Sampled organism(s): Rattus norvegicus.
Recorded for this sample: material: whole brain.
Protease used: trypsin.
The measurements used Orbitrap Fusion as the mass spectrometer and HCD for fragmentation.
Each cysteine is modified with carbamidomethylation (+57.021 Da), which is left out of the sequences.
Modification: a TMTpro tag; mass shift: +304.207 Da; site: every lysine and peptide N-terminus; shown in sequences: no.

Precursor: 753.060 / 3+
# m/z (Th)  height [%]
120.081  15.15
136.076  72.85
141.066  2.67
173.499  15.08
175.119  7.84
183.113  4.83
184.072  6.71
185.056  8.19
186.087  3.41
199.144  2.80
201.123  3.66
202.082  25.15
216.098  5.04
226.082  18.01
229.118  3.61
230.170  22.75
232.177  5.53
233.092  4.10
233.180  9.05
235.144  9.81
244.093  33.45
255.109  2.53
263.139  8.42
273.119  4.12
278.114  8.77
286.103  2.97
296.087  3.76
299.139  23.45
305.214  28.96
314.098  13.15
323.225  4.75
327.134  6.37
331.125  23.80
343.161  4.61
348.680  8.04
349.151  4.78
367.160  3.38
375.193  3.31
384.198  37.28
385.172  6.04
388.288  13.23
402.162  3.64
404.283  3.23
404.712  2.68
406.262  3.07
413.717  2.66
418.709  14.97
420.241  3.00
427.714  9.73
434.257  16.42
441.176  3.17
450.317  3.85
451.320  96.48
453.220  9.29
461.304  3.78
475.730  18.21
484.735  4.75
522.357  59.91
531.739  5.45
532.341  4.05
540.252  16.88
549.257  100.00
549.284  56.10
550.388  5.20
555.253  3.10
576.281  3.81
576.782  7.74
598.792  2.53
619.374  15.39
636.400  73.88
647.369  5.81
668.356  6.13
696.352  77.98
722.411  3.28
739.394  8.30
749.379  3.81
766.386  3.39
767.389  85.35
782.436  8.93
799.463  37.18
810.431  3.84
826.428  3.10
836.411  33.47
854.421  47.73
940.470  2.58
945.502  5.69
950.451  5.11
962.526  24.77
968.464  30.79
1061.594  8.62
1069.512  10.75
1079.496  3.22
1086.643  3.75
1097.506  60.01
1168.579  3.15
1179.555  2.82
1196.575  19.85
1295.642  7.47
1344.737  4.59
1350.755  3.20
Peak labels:
ion	m/z
y(1) +K	451.320
y(2) +A	522.357
y(3) +N	636.400
y(4) +Y	799.463
y(5) +Y	962.526
y(6) +V	1061.594
b(1) +E	434.257
b(2) +D	549.284
b(3) +F	696.352
b(4) +A	767.389
b(5) +S	854.421
b(6) +N	968.464
b(7) +E	1097.506
b(8) +V	1196.575
b(9) +V	1295.642
y(3)-NH3	619.374
y(4)-NH3	782.436
y(5)-NH3	945.502
b(4)-H2O	749.379
b(5)-H2O	836.411
b(6)-H2O	950.451
b(7)-H2O	1079.496
b(8)-NH3	1179.555
a(1)	406.262
a(3)	668.356
a(4)	739.394
a(5)	826.428
a(6)	940.470
a(7)	1069.512
a(8)	1168.579
internal SN-H2O	184.072
internal NA	186.087
internal VV	199.144
internal EV-CO	201.123
internal SN	202.082
internal NE-CO	216.098
internal NE-H2O	226.082
internal EV	229.118
internal VY-CO	235.144
internal NE	244.093
internal ASN-H2O	255.109
internal VY	263.139
internal ASN	273.119
internal YN	278.114
internal YY-CO	299.139
internal YY	327.134
internal SNE	331.125
internal NEV	343.161
internal YNA	349.151
internal ASNE	402.162
internal YYN	441.176
imm. F	120.081
imm. Y	136.076
cleaved tag	305.214
Sequence: EDFASNEVVYYNAK
How sure: 0.99
Modifications: only the fixed ones; Intensity explained: 73%; Bonds covered: 13 of 13; From protein: Voltage-dependent calcium channel subunit alpha-2/delta-1 (Cacna2d1, P54290); Organism: Rattus norvegicus; Observed mass: 2256.158 Da